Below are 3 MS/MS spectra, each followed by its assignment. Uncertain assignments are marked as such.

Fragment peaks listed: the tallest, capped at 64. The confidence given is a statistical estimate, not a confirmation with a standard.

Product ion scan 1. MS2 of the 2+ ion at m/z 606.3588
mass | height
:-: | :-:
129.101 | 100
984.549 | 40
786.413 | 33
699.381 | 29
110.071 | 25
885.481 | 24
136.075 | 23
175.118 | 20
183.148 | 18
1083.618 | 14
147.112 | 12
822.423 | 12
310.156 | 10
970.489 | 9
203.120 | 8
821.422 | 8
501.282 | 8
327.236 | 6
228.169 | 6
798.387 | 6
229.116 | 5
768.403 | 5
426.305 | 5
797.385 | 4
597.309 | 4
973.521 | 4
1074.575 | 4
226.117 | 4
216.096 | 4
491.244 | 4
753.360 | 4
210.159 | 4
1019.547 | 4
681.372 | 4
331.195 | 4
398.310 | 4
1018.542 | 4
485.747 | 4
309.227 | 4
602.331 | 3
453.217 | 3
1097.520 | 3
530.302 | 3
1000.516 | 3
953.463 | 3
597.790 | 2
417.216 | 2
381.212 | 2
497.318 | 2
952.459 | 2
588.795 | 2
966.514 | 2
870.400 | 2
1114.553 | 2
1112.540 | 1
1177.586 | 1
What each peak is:
y(1) +K: 147.11
y(2) +K[+226.0776]: 501.28
y(3) +T: 602.33
y(4) +P: 699.38
y(5) +S: 786.41
y(6) +V: 885.48
y(7) +V: 984.55
y(8) +V: 1083.62
b(2) +KV: 228.17
b(3) +V: 327.24
b(4) +V: 426.31
y(1)-18: 129.10
y(4)-18: 681.37
y(5)-18: 768.40
b(2)-18: 210.16
b(3)-18: 309.23
a(4): 398.31
Leading candidate: KVVVSPTK[+226.0776]K
Reliability: probable, 90%

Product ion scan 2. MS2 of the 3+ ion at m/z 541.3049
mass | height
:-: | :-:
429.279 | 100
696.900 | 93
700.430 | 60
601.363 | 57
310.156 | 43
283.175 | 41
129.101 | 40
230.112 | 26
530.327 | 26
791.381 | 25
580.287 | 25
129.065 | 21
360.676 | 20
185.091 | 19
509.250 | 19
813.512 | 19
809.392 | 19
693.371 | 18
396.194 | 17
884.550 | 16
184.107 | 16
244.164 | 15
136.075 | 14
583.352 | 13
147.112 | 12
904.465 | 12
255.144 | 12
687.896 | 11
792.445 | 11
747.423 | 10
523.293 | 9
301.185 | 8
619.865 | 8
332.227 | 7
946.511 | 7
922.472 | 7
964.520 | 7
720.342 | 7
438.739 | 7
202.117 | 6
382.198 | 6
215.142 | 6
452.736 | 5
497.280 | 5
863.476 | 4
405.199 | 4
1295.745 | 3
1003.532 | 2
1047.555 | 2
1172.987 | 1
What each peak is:
y(1) +K: 147.11
y(3) +GK: 332.23
y(4) +P: 429.28
y(4)(2+): 215.14
y(5) +T: 530.33
y(6) +A: 601.36
y(6)(2+): 301.19
y(7) +V: 700.43
y(8) +L: 813.51
y(9) +A: 884.55
y(10)(2+) +K[+226.0776]: 619.87
y(11) +G: 1295.75
y(12)(2+) +P: 696.90
y(13)(2+) +T: 747.42
b(2) +GA: 129.07
b(3) +T: 230.11
b(7): 809.39
b(7)(2+): 405.20
b(8) +L: 922.47
y(1)-18: 129.10
y(6)-18: 583.35
y(12)-18(2+): 687.90
b(6)-18: 720.34
b(6)-18(2+): 360.68
b(7)-18: 791.38
b(7)-18(2+): 396.19
b(8)-18: 904.47
b(8)-18(2+): 452.74
b(9)-18: 1003.53
a(3): 202.12
PGK internal: 283.18
PGK[+226.0776] internal: 509.25
PGK[+226.0776]A internal: 580.29
PGK[+226.0776]AL internal: 693.37
Leading candidate: GATPGK[+226.0776]ALVATPGKK
Reliability: favoured, 70%
Runners-up: other - outside chance, 30%

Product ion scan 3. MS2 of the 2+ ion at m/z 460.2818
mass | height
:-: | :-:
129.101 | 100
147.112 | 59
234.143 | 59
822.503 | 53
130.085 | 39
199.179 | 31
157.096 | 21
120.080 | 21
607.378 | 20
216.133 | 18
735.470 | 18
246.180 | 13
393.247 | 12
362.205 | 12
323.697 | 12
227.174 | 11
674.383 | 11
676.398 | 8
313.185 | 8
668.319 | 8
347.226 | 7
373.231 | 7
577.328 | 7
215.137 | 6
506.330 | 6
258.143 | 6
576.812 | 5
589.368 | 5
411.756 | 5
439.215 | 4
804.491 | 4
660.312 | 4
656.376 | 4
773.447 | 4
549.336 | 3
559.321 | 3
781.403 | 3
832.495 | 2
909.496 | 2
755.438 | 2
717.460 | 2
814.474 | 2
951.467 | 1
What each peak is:
y(1) +K: 147.11
y(2) +V: 246.18
y(3) +F: 393.25
y(4) +L: 506.33
y(5) +T: 607.38
y(6) +K: 735.47
y(7) +S: 822.50
y(7)(2+): 411.76
b(3) +PSK: 313.19
b(6) +TLF: 674.38
b(7) +V: 773.45
y(1)-18: 129.10
y(1)-17: 130.09
y(5)-18: 589.37
y(6)-18: 717.46
y(7)-18: 804.49
b(6)-18: 656.38
b(7)-18: 755.44
a(2): 157.10
TL internal: 215.14
SK internal: 216.13
TLF internal: 362.21
immonium F: 120.08
Leading candidate: PSKTLFVK
Reliability: secure, 99%

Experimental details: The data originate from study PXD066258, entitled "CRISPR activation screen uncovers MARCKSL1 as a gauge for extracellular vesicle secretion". The sample was taken from Homo sapiens. Digestion of the proteins employed trypsin. Dissociation method: HCD.